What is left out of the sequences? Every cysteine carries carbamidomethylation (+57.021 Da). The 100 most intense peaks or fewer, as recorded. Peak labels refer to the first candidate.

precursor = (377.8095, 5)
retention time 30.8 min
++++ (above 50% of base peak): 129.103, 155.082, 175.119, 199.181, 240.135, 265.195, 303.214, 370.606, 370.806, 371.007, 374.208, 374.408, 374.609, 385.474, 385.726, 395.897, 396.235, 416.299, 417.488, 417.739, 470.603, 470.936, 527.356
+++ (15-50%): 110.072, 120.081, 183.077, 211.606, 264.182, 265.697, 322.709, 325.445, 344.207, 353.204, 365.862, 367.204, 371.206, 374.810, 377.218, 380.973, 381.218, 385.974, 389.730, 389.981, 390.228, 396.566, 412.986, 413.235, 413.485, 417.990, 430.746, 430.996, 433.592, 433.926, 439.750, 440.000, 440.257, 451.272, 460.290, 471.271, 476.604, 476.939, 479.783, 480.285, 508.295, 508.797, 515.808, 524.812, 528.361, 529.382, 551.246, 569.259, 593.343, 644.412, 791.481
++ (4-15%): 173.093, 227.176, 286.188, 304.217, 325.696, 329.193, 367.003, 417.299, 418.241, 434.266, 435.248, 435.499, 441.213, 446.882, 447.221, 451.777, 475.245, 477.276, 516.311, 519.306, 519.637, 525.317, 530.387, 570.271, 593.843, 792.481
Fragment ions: y2 = 303.214, parent-NH3⁵⁺ = 374.408, y9³⁺ = 395.897, y9³⁺ M+1 = 396.235, y3 = 416.299, y4²⁺ = 265.195, parent-H2O⁵⁺ = 374.208, parent-NH3⁵⁺ M+1 = 374.609, y1 = 175.119, y10³⁺ = 433.592, immonium F = 120.081, y10³⁺ M+1 = 433.926, y4 = 529.382, immonium H = 110.072, b2-H2O = 183.077, y11³⁺ = 476.604, y5 = 644.412, b5-H2O = 569.259, y8²⁺ = 524.812, y7²⁺ = 460.290, y9²⁺ = 593.343, y4²⁺ M+1 = 265.697, y6 = 791.481, y11³⁺ M+1 = 476.939, y8-H2O²⁺ = 515.808, y5²⁺ = 322.709, y9³⁺ M+2 = 396.566, parent-NH3⁵⁺ M+2 = 374.810, y2 M+1 = 304.217, y3 M+1 = 417.299, y9²⁺ M+1 = 593.843, y6 M+1 = 792.481, y8²⁺ M+1 = 525.317, y2-NH3 = 286.188, a2 = 173.093, y8-H2O²⁺ M+1 = 516.311, y12³⁺ = 519.306, y12³⁺ M+1 = 519.637, y11³⁺ M+2 = 477.276, y4 M+1 = 530.387
Putative IDs:
1) EAEKELHEKFDLLKR 99%
Modified residues: none
Elemental formula: C84H137N23O26
Calculated monoisotopic mass: 1884.0105 Da
Explained intensity: 40%
Bonds covered: 12 of 14
Order not fixed by the main ion series: E1-E3

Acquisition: Organism: Homo sapiens. Digested with trypsin. The fragments were produced by HCD.